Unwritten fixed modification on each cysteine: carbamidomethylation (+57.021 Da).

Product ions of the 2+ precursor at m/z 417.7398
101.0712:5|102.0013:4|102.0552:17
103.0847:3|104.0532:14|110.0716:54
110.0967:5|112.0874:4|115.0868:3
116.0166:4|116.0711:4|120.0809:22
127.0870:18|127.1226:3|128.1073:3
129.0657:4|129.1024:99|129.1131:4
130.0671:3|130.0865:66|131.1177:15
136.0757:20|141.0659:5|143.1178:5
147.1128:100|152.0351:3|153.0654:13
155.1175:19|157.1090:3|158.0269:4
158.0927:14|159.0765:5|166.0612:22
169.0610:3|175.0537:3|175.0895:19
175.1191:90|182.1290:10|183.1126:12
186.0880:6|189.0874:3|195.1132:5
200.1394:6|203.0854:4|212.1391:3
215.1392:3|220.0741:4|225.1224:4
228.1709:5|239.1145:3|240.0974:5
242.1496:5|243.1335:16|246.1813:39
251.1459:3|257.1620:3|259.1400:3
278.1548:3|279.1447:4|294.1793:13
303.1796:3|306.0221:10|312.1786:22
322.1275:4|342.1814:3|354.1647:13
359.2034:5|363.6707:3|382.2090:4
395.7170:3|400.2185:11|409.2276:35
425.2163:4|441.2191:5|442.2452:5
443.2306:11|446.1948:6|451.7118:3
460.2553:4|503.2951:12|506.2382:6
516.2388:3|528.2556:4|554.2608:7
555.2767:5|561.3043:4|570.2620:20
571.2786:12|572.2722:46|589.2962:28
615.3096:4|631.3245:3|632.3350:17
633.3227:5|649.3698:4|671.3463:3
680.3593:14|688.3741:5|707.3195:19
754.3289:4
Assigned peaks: 147.1128 y1 +K | 246.1813 y2 +V | 680.3593 y6 | 155.1175 b1 +[Delta:H(2)C(2)]-K | 212.1391 b2 +G | 359.2034 b3 +F | 460.2553 b4 +T | 589.2962 b5 +E | 688.3741 b6 +V | 129.1024 y1-H2O | 130.0865 y1-NH3 | 228.1709 y2-H2O | 195.1132 b2-NH3 | 342.1814 b3-NH3 | 442.2452 b4-H2O | 443.2306 b4-NH3 | 572.2722 b5-NH3 | 671.3463 b6-NH3 | 127.1226 a1 | 561.3043 a5 | 409.2276 p-NH3++ | 102.0552 imm(E) | 120.0809 imm(F)
Candidate: [Delta:H(2)C(2)]-KGFTEVK, fairly high, 90%
Calculated mass: 833.4647 Da; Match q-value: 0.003; Protein match: Caldesmon (CALD1, Q05682); Position in protein: 486-492; Precursor neutral mass: 833.465 Da

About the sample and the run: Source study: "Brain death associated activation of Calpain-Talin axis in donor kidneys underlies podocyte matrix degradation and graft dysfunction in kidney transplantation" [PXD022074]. Sample from Homo sapiens. The sample: run type: fraction series; material: kidney cortex biopsy, pooled; fraction: gel slice 10. Proteolysis: trypsin. The mass spectrometer used for acquisition was Q Exactive HF.